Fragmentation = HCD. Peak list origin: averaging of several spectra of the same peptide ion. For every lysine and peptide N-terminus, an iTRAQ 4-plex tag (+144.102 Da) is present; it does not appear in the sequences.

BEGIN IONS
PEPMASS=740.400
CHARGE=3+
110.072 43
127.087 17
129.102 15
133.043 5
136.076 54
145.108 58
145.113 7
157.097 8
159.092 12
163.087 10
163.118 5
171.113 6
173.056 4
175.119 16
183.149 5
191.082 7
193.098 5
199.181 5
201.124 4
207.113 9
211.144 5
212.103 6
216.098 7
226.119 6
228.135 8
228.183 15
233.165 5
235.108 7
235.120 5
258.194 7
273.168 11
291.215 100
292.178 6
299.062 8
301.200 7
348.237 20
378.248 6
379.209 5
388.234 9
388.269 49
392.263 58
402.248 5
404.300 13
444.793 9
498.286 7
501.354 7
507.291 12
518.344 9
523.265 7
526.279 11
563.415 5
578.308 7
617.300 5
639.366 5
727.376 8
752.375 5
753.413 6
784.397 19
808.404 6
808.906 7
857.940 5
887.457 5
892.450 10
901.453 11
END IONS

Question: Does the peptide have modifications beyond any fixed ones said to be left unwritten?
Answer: No, none.

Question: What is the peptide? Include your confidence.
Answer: FSFLNYWNDKDIPK
Estimated probability: 99%
Lower-ranked matches: n/a

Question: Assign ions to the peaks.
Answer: 291.215 -> y1 | 145.108 -> intact tag | 136.076 -> immonium Y | 388.269 -> y2 | 159.092 -> immonium W | 526.279 -> b3 | 444.793 -> y5^2 | 501.354 -> y3 | 498.286 -> a3 | 292.178 -> b1 | 753.413 -> b5 | 617.300 -> internal-NDKD | 379.209 -> b2 | 639.366 -> b4

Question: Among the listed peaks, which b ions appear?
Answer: b1, b2, b3, b4 and b5.